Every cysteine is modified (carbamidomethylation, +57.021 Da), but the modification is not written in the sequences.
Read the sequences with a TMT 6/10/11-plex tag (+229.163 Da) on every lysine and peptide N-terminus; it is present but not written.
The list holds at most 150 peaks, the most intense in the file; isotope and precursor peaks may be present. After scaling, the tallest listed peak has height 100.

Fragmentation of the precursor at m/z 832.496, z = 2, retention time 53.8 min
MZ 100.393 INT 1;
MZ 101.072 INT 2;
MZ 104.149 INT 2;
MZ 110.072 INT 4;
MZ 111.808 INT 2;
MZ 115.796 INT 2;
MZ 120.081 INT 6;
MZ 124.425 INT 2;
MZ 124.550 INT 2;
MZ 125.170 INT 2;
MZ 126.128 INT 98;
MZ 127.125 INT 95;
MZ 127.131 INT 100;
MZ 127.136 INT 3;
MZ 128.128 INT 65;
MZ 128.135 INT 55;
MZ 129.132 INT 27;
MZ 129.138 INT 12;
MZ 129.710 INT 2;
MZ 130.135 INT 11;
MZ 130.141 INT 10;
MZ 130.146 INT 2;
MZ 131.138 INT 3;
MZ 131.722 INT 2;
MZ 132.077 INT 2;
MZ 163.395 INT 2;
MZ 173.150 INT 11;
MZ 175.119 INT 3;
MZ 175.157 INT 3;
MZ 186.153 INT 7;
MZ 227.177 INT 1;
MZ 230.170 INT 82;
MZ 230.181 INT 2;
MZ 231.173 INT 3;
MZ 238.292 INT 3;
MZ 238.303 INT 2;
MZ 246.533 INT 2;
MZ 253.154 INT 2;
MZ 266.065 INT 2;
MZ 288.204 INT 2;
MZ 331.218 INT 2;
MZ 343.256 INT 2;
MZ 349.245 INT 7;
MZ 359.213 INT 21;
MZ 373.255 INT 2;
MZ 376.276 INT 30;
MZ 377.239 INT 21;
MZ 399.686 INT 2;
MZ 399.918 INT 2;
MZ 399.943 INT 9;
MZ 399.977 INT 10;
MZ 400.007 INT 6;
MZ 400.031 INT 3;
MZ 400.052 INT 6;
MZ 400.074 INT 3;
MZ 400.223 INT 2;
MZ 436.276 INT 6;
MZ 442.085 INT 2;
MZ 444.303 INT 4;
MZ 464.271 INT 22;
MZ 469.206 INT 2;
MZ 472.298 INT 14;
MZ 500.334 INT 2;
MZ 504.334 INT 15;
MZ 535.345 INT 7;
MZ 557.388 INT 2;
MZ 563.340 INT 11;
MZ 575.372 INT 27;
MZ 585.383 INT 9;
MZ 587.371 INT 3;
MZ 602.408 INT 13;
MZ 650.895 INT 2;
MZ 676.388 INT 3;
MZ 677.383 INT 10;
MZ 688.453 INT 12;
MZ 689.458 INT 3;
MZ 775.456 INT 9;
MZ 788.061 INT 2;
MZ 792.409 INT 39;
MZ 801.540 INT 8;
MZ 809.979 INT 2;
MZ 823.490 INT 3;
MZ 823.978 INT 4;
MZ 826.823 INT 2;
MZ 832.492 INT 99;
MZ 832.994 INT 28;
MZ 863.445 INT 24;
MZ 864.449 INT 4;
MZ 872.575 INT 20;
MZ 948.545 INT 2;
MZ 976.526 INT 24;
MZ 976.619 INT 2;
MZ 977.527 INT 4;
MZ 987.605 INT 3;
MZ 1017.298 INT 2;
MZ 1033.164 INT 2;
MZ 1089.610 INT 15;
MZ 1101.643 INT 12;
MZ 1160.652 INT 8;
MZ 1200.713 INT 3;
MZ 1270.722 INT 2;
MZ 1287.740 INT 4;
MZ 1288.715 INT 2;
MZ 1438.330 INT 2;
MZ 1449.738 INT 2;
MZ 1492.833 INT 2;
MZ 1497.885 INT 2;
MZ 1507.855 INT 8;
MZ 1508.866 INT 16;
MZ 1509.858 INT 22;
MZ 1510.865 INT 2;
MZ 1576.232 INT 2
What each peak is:
ion	m/z
y1	376.276
y2	504.334
y3	575.372
y4	688.453
y5	801.540
y6	872.575
y7	987.605
y8	1101.643
y9	1200.713
y10	1287.740
b1	377.239
b2	464.271
b3	563.340
b4	677.383
b5	792.409
b6	863.445
b7	976.526
b8	1089.610
b9	1160.652
b10	1288.715
a1	349.245
a2	436.276
a3	535.345
p-H2O++	823.490
p-NH3++	823.978
p++	832.492
internal LL	227.177
Q immonium	101.072
F immonium	120.081
cleaved tag	230.170
reporter	126.128
reporter	127.125
reporter	127.131
reporter	127.136
reporter	128.128
reporter	128.135
reporter	129.132
reporter	129.138
reporter	130.135
reporter	130.141
reporter	130.146
reporter	131.138
cleaved tag isotope	231.173
y4 isotope	689.458
p++ isotope	832.994
b6 isotope	864.449
b7 isotope	977.527
Best candidate: FSVNDALLAQK (99%)
Modified residues: only the fixed ones
Elemental formula: C70[13C]8H128N16[15N]2O21
Measured neutral mass: 1662.977 Da
Stretches of unproven order: none

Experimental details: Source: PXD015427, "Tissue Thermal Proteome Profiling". The sample was prepared from Rattus norvegicus. The protease here was trypsin. For these measurements the instrument was Q Exactive and fragmentation was done by HCD.